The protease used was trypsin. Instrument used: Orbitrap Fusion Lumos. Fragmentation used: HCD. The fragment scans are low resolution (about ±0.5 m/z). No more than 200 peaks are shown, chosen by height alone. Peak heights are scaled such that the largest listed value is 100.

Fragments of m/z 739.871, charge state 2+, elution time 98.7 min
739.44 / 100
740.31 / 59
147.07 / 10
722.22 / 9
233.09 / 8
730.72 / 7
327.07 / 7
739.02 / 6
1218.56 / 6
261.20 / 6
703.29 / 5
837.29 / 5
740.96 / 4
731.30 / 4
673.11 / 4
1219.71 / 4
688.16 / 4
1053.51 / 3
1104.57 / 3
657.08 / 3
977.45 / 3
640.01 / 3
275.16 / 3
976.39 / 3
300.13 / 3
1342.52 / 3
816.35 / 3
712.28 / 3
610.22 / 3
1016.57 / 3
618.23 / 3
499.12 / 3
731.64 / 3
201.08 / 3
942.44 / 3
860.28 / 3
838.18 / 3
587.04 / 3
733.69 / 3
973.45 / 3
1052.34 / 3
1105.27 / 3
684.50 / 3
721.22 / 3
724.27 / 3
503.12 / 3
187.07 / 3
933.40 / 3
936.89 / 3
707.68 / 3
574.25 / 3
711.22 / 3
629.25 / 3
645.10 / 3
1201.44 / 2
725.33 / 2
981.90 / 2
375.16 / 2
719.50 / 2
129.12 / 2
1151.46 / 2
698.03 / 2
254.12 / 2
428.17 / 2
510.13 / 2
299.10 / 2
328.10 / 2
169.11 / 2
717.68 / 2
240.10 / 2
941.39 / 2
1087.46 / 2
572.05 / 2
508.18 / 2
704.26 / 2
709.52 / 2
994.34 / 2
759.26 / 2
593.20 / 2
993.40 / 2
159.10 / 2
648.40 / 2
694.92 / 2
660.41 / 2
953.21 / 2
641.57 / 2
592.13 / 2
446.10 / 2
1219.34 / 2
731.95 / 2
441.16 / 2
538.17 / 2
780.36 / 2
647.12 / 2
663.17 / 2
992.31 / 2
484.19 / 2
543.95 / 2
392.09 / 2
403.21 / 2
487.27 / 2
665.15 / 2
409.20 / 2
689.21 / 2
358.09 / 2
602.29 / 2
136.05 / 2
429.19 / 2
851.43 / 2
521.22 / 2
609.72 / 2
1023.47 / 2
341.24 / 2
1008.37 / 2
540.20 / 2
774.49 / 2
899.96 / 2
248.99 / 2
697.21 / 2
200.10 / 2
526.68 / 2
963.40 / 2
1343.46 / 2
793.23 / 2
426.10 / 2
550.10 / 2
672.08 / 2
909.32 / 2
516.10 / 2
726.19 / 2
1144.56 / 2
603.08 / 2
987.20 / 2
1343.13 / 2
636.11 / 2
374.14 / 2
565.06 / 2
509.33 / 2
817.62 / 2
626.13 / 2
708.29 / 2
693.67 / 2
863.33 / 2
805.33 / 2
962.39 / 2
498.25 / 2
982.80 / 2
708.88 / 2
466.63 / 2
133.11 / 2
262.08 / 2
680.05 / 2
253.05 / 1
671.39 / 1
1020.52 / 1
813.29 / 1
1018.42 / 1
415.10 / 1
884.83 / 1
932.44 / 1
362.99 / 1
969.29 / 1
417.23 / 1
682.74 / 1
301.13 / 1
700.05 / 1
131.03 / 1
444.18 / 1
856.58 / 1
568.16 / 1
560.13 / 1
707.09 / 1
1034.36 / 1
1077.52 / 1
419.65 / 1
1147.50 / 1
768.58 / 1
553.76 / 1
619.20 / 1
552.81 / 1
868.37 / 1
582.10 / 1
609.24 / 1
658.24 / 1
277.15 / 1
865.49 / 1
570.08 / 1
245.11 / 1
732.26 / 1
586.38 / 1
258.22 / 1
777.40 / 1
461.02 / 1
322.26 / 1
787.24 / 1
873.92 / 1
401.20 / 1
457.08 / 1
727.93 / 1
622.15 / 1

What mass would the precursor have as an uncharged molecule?
Computed: 1477.727 Da. Method: (m/z − 1.00728) × 2.

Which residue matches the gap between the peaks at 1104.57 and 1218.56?
They sit 113.99 apart, and that matches asparagine (N) (residue mass 114.04).

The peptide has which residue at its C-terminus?
Lysine (K)

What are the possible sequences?
  M(ox)LNQC(cam)LESLVQK [0.99]

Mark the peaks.
147.07: y(1) | 233.09: a(2) | 261.20: b(2) | 275.16: y(2) | 358.09: b(3)-17 | 374.14: y(3) | 375.16: b(3) | 487.27: y(4) | 503.12: b(4) | 574.25: y(5) | 610.22: y(10)^2+ | 663.17: b(5) | 703.29: y(6) | 704.26: y(6) iso1 | 730.72: prec-18^2+ | 759.26: b(6)-17 | 816.35: y(7) | 976.39: y(8) | 992.31: b(8) | 1104.57: y(9) | 1218.56: y(10)

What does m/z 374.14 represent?
m/z 374.14 is due to y(3), that is, the last 3 residues (VQK), charge 1+.